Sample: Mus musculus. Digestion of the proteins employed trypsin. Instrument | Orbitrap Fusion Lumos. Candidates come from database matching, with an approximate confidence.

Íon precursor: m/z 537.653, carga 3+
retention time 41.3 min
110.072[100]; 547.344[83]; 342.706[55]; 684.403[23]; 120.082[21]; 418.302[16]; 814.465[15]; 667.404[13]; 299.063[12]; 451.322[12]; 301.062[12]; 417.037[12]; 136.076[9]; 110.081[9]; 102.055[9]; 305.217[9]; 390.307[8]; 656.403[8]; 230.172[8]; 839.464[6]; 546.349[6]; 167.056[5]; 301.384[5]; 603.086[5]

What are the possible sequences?
1. (+304.21)-LEHLFESK(+304.21) | 0.99

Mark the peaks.
imm. E (102.055) | imm. H (110.072) | imm. F (120.082) | whole tag (305.217) | b3^2 (342.706) | a1 (390.307) | b1 (418.302) | y1 (451.322) | b2 (547.344) | a3 (656.403) | y3 (667.404) | b3 (684.403) | y4 (814.465)

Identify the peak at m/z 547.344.
m/z 547.344 is due to b2, that is, the first 2 residues (LE), charge 1+.

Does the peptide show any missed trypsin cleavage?
No missed cleavages.

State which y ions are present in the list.
y1, y3 and y4.